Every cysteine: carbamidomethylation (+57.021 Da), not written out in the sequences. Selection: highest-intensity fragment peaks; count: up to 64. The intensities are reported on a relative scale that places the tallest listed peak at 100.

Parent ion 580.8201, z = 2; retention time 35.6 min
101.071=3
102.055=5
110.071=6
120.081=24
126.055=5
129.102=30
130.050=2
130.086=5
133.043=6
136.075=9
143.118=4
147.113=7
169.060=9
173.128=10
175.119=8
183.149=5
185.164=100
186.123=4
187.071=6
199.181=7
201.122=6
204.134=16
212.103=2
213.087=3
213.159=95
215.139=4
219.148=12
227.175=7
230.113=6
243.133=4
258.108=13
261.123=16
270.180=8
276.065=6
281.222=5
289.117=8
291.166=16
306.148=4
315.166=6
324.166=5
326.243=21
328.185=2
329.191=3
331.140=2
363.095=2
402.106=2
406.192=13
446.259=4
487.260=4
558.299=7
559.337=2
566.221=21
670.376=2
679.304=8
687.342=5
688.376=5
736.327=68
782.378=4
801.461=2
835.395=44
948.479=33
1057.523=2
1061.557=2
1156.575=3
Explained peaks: 129.102 = y1-H2O, 130.086 = y1-NH3, 133.043 = imm C(cam), 147.113 = y1, 185.164 = a2, 186.123 = y2-H2O, 199.181 = LL-CO internal, 204.134 = y2, 213.159 = b2, 227.175 = LL internal, 270.180 = LVG internal, 276.065 = CD internal, 291.166 = y3, 326.243 = b3, 331.140 = GLC internal, 363.095 = CDS internal, 406.192 = y4, 566.221 = y5, 679.304 = y6, 736.327 = y7, 835.395 = y8, 948.479 = y9, 1061.557 = y10
Putative peptide: VLLVGLCDSGK
Probability: 99%
Modified residues: only the fixed ones
Monoisotopic mass: 1159.6271 Da
Precursor error: -1.2 ppm
Intensity explained: 69%
Organism: Homo sapiens
Neutral mass: 1159.626 Da
Stretches of unproven order: none

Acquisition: This sample is of Homo sapiens origin. Chromosome-centric human proteome profiling (chromosomes 1, 8 and 20) of two hepatocellular carcinoma cell lines, MHCC97H and HCCLM3. Each cell line lysate was digested, fractionated into 24 reversed-phase fractions and analysed in two technical replicates. Recorded for this sample: run type: fraction series; strain: MHCC97H; material: cells; health: hepatocellular carcinoma; method: Q Exactive, data-dependent LC-MS/MS. Fragmentation was carried out by HCD.